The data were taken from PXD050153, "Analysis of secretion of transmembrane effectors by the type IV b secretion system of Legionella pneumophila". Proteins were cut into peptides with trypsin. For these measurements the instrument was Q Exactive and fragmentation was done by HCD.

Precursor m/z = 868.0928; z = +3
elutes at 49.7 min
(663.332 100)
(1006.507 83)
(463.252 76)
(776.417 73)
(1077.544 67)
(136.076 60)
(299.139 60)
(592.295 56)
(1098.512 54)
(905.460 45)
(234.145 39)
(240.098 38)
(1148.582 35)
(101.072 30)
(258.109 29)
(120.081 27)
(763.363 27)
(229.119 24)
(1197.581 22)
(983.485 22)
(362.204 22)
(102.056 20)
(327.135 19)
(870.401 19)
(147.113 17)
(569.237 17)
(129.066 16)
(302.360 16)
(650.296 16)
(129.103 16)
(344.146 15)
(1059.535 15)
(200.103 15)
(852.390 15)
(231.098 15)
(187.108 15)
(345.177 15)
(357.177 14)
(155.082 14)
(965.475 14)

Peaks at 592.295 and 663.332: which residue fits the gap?
Gap of 71.037 observed, consistent with residue mass 71.037 for alanine (A).

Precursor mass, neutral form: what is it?
2601.257 Da [(m/z − 1.00728) × 3].

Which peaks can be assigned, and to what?
147.113: y1 +K, 234.145: y2 +S, 362.204: y3 +Q, 463.252: y4 +T, 592.295: y5 +E, 663.332: y6 +A, 776.417: y7 +L, 905.460: y8 +E, 1006.507: y9 +T, 1077.544: y10 +A, 1148.582: y11 +A, 327.135: b2 +YY, 569.237: b5 +GGQ, 870.401: b8 +TSL, 983.485: b9 +L, 1098.512: b10 +D, 1197.581: b11 +V, 129.103: y1-H2O, 345.177: y3-NH3, 1059.535: y10-H2O, 852.390: b8-H2O, 965.475: b9-H2O, 299.139: a2, 200.103: int(QA), 229.119: int(LD), 231.098: int(TE), 240.098: int(EQ-H2O), 258.109: int(EQ), 344.146: int(DVE), 357.177: int(VEQ), 101.072: Imm-Q, 102.056: Imm-E, 136.076: Imm-Y

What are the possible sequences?
YYGGQTSLLDVEQAATELAETQSK, firm